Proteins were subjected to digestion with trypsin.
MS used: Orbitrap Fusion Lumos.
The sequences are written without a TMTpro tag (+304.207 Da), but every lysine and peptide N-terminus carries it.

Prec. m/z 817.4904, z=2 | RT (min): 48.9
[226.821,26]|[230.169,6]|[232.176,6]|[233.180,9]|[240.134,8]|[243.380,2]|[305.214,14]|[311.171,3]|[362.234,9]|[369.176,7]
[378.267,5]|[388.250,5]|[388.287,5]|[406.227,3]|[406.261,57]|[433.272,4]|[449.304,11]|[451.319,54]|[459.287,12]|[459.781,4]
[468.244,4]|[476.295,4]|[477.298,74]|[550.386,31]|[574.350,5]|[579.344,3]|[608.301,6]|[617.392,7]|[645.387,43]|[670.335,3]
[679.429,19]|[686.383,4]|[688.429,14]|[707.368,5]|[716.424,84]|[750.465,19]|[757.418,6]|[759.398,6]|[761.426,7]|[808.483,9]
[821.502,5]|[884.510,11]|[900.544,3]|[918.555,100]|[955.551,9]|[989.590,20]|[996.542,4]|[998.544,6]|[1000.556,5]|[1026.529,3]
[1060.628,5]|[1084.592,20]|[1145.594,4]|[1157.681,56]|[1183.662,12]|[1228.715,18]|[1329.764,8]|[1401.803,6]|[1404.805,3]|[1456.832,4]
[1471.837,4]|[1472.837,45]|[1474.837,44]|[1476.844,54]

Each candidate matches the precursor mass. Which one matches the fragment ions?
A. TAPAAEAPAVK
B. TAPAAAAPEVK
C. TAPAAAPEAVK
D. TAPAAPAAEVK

Best fit: D

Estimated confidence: almost certain
Identified fragments: y6 at 918.555, b5 at 716.424, b2 at 477.298, b1 at 406.261, y9 at 1157.681, y1 at 451.319, b4 at 645.387, y2 at 550.386, y7 at 989.590, b9 at 1084.592, y4 at 750.465, y3 at 679.429, y10 at 1228.715, cleaved tag at 305.214, a5 at 688.429, b10 at 1183.662, b2-H2O at 459.287, a2 at 449.304, b7 at 884.510, b8 at 955.551, precursor-H2O++ at 808.483, int(APA) at 240.134, a4 at 617.392, int(PAAE) at 369.176, y8 at 1060.628, y5 at 821.502, a1 at 378.267, b3 at 574.350, int(PAAEV) at 468.244, y6++ at 459.781, y9++ at 579.344, y6-H2O at 900.544, int(APAA) at 311.171